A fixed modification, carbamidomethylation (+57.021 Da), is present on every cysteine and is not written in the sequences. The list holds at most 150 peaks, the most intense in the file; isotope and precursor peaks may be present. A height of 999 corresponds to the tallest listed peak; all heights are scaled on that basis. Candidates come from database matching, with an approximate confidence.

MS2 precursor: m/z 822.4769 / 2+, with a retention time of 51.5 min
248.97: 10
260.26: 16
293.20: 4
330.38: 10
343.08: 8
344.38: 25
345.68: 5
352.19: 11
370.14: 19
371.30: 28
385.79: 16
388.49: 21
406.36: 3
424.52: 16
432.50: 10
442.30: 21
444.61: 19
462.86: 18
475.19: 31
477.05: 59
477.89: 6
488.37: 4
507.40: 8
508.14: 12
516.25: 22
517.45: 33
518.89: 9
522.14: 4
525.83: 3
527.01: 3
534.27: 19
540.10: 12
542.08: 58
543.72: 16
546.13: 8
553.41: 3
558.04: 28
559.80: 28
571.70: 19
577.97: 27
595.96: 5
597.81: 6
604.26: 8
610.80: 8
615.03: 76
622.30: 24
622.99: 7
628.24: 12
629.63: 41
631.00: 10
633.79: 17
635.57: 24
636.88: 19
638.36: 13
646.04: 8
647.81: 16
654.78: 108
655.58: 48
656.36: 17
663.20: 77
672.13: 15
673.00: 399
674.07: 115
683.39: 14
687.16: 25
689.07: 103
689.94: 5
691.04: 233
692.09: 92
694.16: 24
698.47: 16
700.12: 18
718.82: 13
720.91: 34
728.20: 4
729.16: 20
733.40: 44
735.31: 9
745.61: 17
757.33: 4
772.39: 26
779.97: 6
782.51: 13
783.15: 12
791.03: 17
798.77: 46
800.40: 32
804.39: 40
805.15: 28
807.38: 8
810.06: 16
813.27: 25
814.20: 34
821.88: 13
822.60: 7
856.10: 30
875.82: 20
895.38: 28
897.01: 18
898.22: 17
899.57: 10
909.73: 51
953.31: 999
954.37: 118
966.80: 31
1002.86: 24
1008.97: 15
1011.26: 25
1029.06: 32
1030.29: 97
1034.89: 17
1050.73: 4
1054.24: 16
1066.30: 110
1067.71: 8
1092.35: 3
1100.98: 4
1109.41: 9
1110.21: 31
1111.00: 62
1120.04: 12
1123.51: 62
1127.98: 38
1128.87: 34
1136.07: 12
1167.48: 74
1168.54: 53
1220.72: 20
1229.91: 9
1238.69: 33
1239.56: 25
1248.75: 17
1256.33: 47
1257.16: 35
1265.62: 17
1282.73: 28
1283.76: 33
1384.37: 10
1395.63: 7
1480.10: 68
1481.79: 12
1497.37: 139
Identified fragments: b5 = 577.97; y5 = 615.03; a6 = 663.20; b6-H2O = 673.00; b6-H2O 13C = 674.07; y12-H2O(2+) = 689.07; b6 = 691.04; b6 13C = 692.09; parent-H2O(2+) = 813.27; y7 = 856.10; y8 = 953.31; y8 13C = 954.37; b9-H2O = 1011.26; b9 = 1029.06; y9 = 1066.30; b10-H2O = 1110.21; y10 = 1167.48; y10 13C = 1168.54; b11 = 1256.33; b11 13C = 1257.16; b13 = 1497.37
Candidate: FTIDTLPQIVQQLK
Posterior probability: 99%
Lower-ranked matches: n/a
Mods: none | Molecular formula: C76H126N18O22 | Error: +6.0 ppm | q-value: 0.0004 | From protein: Agmatinase (C8U37_10538, A0A2T5IMV2) | Stretches of unproven order: F1-D4, Q8-I9, V10-Q11, Q12-L13

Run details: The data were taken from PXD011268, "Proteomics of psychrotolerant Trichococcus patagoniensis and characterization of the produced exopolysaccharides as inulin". This sample is of Trichococcus patagoniensis origin. The sample: strain: DSM 18806T; material: cells; treatment: growth at 30 °C; extract: French press lysate, in-gel tryptic digest; fraction: gel slice c. Digestion enzyme: trypsin. Measured on LTQ Orbitrap (CID). MS2 resolution: low (0.5 m/z tolerance).